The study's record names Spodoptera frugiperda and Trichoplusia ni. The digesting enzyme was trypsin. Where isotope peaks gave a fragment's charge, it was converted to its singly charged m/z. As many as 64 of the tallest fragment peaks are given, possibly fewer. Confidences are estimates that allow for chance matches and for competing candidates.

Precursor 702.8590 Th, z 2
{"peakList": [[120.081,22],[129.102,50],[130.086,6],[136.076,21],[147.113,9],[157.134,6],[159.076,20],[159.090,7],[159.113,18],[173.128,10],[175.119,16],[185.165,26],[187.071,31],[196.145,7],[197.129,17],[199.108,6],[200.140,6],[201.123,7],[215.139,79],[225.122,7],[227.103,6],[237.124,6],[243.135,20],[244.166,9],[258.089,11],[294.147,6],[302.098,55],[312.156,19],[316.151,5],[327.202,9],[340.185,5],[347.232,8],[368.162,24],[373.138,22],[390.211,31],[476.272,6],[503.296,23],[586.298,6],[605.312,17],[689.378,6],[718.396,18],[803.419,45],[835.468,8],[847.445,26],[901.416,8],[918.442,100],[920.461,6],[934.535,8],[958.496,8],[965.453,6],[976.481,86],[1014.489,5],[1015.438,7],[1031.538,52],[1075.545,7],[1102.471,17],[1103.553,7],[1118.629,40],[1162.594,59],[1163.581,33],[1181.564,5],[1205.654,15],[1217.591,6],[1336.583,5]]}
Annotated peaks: y1-18 (129.10); y1-17 (130.09); y1 (147.11); a2 (215.14); b2-18 (225.12); b2 (243.14); b3-18 (312.16); internal SVE (316.15); y3 (347.23); y4 (476.27); y5 (605.31); y6 (718.40); y7 (847.45); y8 (976.48); y9 (1075.55); y10 (1162.59)
What it could be: {"EISVEELEETVK": "99%"}
Modifications: none | Molecular formula: C60H101N13O25 | Theoretical neutral mass: 1403.7032 Da | Precursor neutral mass: 1403.703 Da | Residues whose order the peaks leave open: E1-I2, T10-V11